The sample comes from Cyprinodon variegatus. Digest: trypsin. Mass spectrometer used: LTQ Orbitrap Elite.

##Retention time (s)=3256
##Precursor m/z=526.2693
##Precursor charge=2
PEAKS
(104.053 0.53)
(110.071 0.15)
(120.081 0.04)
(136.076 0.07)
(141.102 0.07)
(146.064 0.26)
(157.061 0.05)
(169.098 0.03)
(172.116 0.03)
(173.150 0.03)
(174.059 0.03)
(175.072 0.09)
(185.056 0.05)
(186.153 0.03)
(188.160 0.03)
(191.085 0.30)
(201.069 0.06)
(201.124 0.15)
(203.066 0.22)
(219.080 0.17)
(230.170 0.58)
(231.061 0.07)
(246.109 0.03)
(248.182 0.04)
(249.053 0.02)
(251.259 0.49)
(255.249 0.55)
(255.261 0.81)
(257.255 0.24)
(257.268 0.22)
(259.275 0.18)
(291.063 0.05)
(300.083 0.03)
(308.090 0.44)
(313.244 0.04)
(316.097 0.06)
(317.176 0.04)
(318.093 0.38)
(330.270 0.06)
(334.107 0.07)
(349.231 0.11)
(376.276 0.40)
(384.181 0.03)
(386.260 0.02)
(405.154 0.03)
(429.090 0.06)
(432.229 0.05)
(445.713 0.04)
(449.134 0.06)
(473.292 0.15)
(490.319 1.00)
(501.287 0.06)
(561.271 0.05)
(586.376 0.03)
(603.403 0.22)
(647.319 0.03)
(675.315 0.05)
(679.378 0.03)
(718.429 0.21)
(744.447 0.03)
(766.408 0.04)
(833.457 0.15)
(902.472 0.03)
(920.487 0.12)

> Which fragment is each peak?
490.319 [y2]; 230.170 [cleaved tag]; 104.053 [immonium M]; 376.276 [y1]; 318.093 [internal SDD]; 191.085 [a2]; 603.403 [y3]; 718.429 [y4]; 219.080 [b2]; 833.457 [y5]; 473.292 [y2-NH3]; 920.487 [y6]; 334.107 [b3]; 201.069 [b2-H2O]; 449.134 [b4]; 316.097 [b3-H2O]; 586.376 [y3-NH3]; 902.472 [y6-H2O]; 300.083 [internal SDD-H2O]

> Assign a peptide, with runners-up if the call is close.
MSDDINK(tmt)
Probability correct: 0.99

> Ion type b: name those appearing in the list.
b2, b3 and b4.

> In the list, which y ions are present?
y1, y2, y3, y4, y5 and y6.

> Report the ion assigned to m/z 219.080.
m/z 219.080 is labelled b2, which refers to the first 2 residues (MS), charge 1+.

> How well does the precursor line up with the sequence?
The error is +2.1 ppm, given a calculated m/z of 526.2682.